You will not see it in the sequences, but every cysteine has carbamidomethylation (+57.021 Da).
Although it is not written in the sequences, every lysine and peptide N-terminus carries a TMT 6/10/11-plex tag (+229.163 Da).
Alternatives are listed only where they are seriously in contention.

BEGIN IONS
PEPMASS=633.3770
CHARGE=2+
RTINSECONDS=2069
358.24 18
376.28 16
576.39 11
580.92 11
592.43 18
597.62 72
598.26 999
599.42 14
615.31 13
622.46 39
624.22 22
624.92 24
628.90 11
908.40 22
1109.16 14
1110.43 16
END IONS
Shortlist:
* QGSSTSLK [0.90]
Modifications: only the fixed ones
Molecular formula: C48[13C]8H98N12[15N]2O18
Precursor error: +0.1 ppm
Bond coverage: 3 of 7
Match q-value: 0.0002
Taxon: Mus musculus
Precursor neutral mass: 1264.739 Da
Peak assignments: 376.28 is y1, 576.39 is y3, 624.22 is parent-18^2+, 908.40 is y7

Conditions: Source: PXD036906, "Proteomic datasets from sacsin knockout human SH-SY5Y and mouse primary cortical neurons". Sampled organism(s): Mus musculus. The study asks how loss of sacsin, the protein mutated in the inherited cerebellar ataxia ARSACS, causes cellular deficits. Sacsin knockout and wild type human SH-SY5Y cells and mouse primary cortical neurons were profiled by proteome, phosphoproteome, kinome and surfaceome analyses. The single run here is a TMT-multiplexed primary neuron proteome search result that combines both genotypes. enzyme=trypsin. The data were collected using CID fragmentation. Expect fragment mass errors of up to 0.5 m/z.